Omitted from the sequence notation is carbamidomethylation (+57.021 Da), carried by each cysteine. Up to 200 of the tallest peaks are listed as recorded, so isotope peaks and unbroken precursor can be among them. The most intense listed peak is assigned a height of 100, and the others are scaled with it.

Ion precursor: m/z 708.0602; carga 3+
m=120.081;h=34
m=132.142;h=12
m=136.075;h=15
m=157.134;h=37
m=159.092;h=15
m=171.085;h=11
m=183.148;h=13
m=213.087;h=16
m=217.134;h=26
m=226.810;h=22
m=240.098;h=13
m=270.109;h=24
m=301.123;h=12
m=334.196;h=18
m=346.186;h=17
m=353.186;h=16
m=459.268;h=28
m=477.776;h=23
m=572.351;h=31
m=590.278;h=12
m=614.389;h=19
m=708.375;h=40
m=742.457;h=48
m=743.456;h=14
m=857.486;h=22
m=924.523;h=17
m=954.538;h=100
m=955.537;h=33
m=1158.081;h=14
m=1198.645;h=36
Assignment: AILDNGLNLPFPDGLLINGR
Reliability: strong
Close rivals: none found
Molecular formula: C96H156N26O28
Error: +0.3 ppm
Cleavages seen: 7 of 19
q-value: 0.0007
Precursor neutral mass: 2121.159 Da
Order not fixed by the main ion series: A1-L9, P10-F11, G14-L15, N18-R20
Labelled peaks:
120.081: immonium F
157.134: a2
213.087: PD internal
270.109: PDG internal
346.186: y3
459.268: y4
477.776: y9++
572.351: y5
742.457: y7
743.456: y7 iso1
857.486: y8
924.523: b9
954.538: y9
955.537: y9 iso1

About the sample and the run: Species of origin: Olea europaea subsp. europaea. Sample conditions: strain: cultivar Galega vulgar, embryogenic line; material: conditioned culture medium (secretome). Protease: trypsin. Acquisition instrument: Orbitrap Exploris 240.